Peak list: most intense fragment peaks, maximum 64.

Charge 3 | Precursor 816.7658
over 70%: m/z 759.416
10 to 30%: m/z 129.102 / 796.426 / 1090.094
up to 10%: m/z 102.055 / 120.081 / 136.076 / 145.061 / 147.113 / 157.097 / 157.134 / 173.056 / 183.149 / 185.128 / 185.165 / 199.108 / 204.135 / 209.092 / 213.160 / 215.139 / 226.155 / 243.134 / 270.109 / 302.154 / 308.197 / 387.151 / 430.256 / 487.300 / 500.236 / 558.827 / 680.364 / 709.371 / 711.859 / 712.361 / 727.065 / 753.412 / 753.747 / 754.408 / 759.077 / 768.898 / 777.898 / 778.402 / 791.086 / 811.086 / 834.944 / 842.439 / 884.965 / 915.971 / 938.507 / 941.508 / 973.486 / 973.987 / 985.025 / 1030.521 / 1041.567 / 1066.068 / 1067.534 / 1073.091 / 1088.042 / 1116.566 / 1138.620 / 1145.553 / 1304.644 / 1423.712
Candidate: (+43.01)-EPPLSLTIHLTSPVVREEMEK
Match confidence: 99%
Modified residues: carbamylation on the N-terminus
Precursor mass error: +1.0 ppm
Explained intensity: 59%
Bonds covered: 11 of 20
Protein: Interleukin enhancer-binding factor 3 (ILF3, Q12906)
Taxon: Homo sapiens
Observed mass: 2447.276 Da
Order not shown by the fragments: T7-I8, T11-S12, P13-E20
Ion assignments: E immonium = 102.055, y1-H2O = 129.102, a1 = 145.061, y1 = 147.113, b1 = 173.056, b2 = 270.109, int. PPL = 308.197, b6 = 680.364, y12²⁺ = 709.371, y19³⁺ = 727.065, y20³⁺ = 759.416, y13-H2O²⁺ = 768.898, y13²⁺ = 777.898, y13²⁺ iso1 = 778.402, prec-NH3³⁺ = 811.086, y15²⁺ = 884.965, y16²⁺ = 941.508, y17²⁺ = 985.025, y18²⁺ = 1041.567, y19²⁺ = 1090.094, y9 = 1116.566, y20²⁺ = 1138.620, y11 = 1304.644

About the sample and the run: Taxonomy: Homo sapiens. Recorded for this sample: material: cells; strain: 143B.TK- and its rho0 derivative (mixed); method: SILAC labelling, Q Exactive; silac mix: rho0 cells versus parental 143B.TK- cells. Digestion: trypsin. The spectra were recorded with HCD fragmentation.